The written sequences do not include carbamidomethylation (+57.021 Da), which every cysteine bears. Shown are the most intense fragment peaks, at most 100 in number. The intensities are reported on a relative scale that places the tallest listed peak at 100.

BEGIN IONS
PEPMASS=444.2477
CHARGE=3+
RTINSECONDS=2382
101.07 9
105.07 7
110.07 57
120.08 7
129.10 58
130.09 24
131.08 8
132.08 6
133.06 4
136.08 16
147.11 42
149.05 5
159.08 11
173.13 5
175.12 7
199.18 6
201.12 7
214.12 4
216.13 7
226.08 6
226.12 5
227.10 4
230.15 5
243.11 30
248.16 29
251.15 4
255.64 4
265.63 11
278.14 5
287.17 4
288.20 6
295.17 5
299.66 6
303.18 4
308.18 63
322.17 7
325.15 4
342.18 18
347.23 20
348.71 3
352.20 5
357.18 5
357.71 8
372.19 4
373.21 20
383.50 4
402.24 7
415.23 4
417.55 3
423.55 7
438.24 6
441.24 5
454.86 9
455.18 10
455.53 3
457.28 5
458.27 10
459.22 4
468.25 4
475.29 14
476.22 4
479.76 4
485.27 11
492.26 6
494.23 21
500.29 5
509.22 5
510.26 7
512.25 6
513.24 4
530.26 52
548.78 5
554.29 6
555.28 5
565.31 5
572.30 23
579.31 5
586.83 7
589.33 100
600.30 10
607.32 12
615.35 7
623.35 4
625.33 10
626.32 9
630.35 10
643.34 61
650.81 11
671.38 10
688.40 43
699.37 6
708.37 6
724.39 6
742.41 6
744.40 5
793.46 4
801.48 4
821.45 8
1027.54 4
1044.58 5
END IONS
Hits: {"ASKQDLVNQVTK": 0.99}
Modifications: none
Calculated mass: 1329.7252 Da
Precursor mass error: -3.0 ppm
Bond coverage: 11 of 11
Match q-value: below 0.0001
Precursor neutral mass: 1329.721 Da
Peak labels:
mz,ion
589.33,y5+
643.34,b6+
129.10,y1-H2O+
530.26,b5+
688.40,y6+
147.11,y1+
243.11,int. NQ
248.16,y2+
130.09,y1-NH3+
572.30,y5-NH3+
347.23,y3+
342.18,int. VNQ
475.29,y4+
265.63,b5++
485.27,int. KQDL
159.08,b2+
630.35,y11++
671.38,y6-NH3+
458.27,y4-NH3+
625.33,b6-H2O+
626.32,b6-NH3+
101.07,imm Q
131.08,a2+
201.12,int. VT
216.13,int. SK
322.17,b6++
615.35,a6+
586.83,y10++
742.41,b7+
724.39,b7-H2O+
512.25,b5-H2O+
438.24,p-H2O+++
457.28,y4-H2O+
295.17,y5++
441.24,int. VNQV
357.18,int. QDL
173.13,int. VT-CO
1044.58,y9+
230.15,y2-H2O+
372.19,int. KQD
513.24,b5-NH3+
214.12,int. VN
801.48,y7+
415.23,b4+
1027.54,y9-NH3+
287.17,b3+
459.22,int. SKQD
Further peaks fit a co-eluting peptide: RYSSLTLHPEK, 3+, precursor 444.24. Ions: y3+ 373.21, b4+ 494.23, y4+ 510.26, b5+ 607.32, y5+ 623.35, b6+ 708.37, b7+ 821.45

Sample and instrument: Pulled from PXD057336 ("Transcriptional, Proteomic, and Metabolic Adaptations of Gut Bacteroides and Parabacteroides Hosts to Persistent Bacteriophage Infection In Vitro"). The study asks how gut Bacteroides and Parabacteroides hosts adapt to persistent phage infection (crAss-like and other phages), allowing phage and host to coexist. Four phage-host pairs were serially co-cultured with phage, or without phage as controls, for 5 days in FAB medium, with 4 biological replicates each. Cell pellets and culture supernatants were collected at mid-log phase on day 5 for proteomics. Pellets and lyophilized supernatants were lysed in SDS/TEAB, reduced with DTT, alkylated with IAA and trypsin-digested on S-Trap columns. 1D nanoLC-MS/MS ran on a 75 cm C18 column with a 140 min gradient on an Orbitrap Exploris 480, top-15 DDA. Proteins were subjected to digestion with trypsin. Precursors were fragmented using HCD; instrument: Orbitrap Exploris 480.